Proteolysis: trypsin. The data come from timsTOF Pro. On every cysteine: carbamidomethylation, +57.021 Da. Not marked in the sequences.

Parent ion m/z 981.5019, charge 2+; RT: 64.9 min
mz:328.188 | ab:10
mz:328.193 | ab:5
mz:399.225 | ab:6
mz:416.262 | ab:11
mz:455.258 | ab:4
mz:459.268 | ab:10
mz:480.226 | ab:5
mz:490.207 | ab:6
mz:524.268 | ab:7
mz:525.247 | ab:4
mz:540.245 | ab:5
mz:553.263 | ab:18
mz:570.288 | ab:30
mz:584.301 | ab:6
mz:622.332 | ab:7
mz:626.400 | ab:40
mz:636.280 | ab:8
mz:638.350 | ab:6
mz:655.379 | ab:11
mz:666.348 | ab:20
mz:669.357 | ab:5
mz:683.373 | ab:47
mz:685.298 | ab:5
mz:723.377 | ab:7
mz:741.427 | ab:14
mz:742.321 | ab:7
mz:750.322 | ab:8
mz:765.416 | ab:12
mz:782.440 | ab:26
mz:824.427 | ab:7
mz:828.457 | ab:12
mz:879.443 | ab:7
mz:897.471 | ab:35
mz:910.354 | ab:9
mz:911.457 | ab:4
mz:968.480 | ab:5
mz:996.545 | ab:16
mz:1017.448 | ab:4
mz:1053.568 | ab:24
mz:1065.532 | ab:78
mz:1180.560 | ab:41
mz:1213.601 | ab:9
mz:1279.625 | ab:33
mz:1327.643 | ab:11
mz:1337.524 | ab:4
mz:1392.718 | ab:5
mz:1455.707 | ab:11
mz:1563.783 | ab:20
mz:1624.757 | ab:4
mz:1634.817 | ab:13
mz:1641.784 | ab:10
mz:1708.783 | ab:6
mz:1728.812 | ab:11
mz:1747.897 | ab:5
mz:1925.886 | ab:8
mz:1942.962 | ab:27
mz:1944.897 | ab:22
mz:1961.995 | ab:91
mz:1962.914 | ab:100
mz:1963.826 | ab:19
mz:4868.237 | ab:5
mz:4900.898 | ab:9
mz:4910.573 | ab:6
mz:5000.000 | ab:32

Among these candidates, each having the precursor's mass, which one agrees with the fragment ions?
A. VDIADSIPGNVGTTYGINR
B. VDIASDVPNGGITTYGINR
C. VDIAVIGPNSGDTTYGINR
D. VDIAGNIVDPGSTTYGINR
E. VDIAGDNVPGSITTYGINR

Option D.

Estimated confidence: firm
Identified fragments: 1961.995 precursor, 1065.532 y10, 683.373 b7, 1180.560 y11, 897.471 b9, 1279.625 y12, 570.288 b6, 782.440 b8, 1563.783 y15, 666.348 b7-NH3, 553.263 b6-NH3, 1634.817 y16, 765.416 b8-NH3, 655.379 a7, 328.188 b3, 459.268 y4, 723.377 y6, 524.268 y10-H2O++, 622.332 y5, 824.427 y7, 399.225 b4, 968.480 y9, 1747.897 y17, 1392.718 y13, 911.457 y8